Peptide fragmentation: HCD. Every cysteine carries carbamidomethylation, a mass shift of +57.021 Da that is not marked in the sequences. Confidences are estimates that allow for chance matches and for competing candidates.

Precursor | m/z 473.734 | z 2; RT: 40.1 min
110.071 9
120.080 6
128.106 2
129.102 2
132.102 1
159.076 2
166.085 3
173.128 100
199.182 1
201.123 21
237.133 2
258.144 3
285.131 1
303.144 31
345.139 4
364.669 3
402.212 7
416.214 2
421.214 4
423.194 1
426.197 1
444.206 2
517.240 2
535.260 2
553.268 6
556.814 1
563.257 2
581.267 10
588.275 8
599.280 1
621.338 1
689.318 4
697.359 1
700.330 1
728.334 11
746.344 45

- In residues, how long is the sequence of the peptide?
  Length: 9 residues.

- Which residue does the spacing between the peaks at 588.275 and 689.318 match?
  Gap 101.043: threonine (T), residue mass 101.048.

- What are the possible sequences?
  SLGTADVHF
Match confidence: very strong

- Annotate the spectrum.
  166.09 → y1
303.14 → y2
402.21 → y3
517.24 → y4
588.28 → y5
689.32 → y6
746.34 → y7
201.12 → b2
258.14 → b3
728.33 → y7-H2O
364.67 → y7-H2O^2
421.21 → y8-H2O^2
173.13 → a2
159.08 → int GT
237.13 → int VH
345.14 → int GTAD
423.19 → int ADVH
110.07 → Imm-H
120.08 → Imm-F

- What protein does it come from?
  THO complex subunit 4 (ALYREF, Q86V81), residues 145 to 153.

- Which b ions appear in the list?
  b2 and b3.

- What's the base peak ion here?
  Ion: a2. m/z: 173.128. Corresponds to the first 2 residues (SL), charge 1+, minus CO.

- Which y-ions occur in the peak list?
  y1, y2, y3, y4, y5, y6 and y7.